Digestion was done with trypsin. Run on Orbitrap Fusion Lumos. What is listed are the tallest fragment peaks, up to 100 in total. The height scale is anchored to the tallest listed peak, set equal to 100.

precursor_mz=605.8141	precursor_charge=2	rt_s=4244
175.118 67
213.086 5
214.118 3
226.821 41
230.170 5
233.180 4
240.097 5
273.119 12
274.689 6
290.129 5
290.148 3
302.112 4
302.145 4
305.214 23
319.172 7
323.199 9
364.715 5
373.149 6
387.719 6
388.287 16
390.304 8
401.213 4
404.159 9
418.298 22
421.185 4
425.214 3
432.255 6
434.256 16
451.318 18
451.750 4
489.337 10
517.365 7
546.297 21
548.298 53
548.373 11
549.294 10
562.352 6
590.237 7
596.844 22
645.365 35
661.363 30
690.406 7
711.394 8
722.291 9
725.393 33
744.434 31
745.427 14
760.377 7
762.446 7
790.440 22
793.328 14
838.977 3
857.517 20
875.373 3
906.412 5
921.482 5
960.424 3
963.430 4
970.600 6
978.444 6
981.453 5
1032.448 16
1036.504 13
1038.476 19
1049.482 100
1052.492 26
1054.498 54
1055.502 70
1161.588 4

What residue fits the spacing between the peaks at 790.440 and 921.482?
Gap: 131.042 | Match: methionine (M) | Residue mass: 131.040

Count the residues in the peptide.
It contains 7 residues.

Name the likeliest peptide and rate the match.
(tmtpro)-LADWMDR
Confidence: 0.98
Not ruled out: none

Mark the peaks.
175.12 y1
273.12 y2-17
290.15 y2
305.21 cleaved tag
390.30 a1
404.16 y3-17
418.30 b1
421.19 y3
489.34 b2
590.24 y4-17
722.29 y5
762.45 a4
790.44 b4
793.33 y6
921.48 b5
1036.50 b6
Likely also present: (tmtpro)-ENPDK(tmtpro)EQLLVVNLSGR (4+), giving y3 319.17, y4 432.26, y5 546.30, b2 548.30, y6 645.37, y7 744.43, b4 760.38, y8 857.52, y9 970.60